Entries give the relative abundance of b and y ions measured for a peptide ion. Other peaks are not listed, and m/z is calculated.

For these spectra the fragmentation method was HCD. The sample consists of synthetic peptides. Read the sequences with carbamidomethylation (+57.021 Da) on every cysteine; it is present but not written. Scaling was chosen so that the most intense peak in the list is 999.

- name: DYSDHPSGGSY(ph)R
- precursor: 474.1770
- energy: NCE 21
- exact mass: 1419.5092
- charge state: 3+
Product m/z|relative abundance|Ion
279.10|70|b2
402.16|40|y7(2+)
470.69|40|y8(2+)
528.20|80|y9(2+)
571.72|999|y10(2+)
619.22|10|y5
653.25|30|y11(2+)
803.31|50|y7

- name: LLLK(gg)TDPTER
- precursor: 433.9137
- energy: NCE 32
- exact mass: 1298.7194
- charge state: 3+
Product m/z|relative abundance|Ion
175.12|120|y1
227.18|190|b2
251.63|190|y4(2+)
304.16|50|y2
340.26|10|b3
405.21|190|y3
480.74|90|y7(2+)
502.26|999|y4
537.28|60|y8(2+)
582.40|10|b4
617.29|90|y5
718.34|340|y6
798.47|10|b6
960.47|70|y7

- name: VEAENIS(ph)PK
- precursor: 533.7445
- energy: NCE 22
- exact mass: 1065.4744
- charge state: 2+
Product m/z|relative abundance|Ion
229.12|659|b2
244.17|40|y2
300.16|80|b3
411.16|130|y3
419.69|30|y7(2+)
429.20|30|b4
484.21|40|y8(2+)
524.25|40|y4
543.24|20|b5
638.29|90|y5
656.33|30|b6
767.33|110|y6
838.37|999|y7
967.41|140|y8

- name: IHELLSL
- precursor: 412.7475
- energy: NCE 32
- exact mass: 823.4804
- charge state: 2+
Product m/z|relative abundance|Ion
110.07|160|H immonium
132.10|639|y1
219.13|450|y2
251.15|460|b2
347.20|70|b6(2+)
380.19|999|b3
493.28|599|b4
606.36|160|b5
693.39|60|b6